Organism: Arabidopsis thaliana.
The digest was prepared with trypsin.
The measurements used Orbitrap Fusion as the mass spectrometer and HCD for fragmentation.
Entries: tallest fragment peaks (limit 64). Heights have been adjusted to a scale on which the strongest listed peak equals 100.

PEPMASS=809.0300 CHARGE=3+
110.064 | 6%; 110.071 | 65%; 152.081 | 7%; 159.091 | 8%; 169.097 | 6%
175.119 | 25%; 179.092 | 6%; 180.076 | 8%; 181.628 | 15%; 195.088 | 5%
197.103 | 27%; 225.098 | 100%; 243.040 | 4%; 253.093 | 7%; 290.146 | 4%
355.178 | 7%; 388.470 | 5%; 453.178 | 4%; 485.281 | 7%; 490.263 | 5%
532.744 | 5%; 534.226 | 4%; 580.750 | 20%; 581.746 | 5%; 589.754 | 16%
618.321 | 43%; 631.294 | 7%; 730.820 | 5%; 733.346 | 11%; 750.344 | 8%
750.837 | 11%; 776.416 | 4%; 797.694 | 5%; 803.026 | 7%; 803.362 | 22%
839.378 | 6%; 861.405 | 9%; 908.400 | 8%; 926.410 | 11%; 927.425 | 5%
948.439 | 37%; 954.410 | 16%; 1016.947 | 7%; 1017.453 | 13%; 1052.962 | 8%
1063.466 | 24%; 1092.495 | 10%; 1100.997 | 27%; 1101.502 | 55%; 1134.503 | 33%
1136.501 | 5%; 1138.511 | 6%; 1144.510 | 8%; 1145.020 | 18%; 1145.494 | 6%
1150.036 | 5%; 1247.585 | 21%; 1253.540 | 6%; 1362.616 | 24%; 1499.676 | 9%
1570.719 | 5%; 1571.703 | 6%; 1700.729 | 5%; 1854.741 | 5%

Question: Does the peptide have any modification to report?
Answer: Nope.

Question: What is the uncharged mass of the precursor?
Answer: 2424.068 Da. Working: subtract the proton mass 1.00728 from the m/z, then multiply by 3.

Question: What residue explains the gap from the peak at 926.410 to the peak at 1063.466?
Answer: The match is histidine (H): gap 137.056, residue mass 137.059.

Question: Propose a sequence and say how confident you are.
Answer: HSPAWFEAHDLADSQDGASIDR - almost certain, 99%

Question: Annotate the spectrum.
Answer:
  175.119 y1+
  290.146 y2+
  490.263 y4+
  618.321 y6+
  733.346 y7+
  861.405 y8+
  948.439 y9+
  1134.503 y11+
  1247.585 y12+
  1499.676 y14+
  750.344 y14++
  1570.719 y15+
  1016.947 y18++
  1100.997 y20++
  1144.510 y21++
  225.098 b2+
  926.410 b8+
  1063.466 b9+
  589.754 b10++
  1362.616 b12+
  1092.495 y20-NH3++
  908.400 b8-H2O+
  580.750 b10-H2O++
  197.103 a2+
  803.026 parent-H2O+++
  803.362 parent-NH3+++
  169.097 int(PA)
  253.093 int(HD)
  355.178 int(PAW)
  110.071 immonium H
  159.091 immonium W
  1017.453 y18++ iso1
  1101.502 y20++ iso1
  1145.020 y21++ iso1

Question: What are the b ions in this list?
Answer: b2, b8, b9, b10 and b12.

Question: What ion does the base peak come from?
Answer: m/z 225.098: b2+, the first 2 residues (HS), charge 1+.

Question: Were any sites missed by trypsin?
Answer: Missed cleavages: none.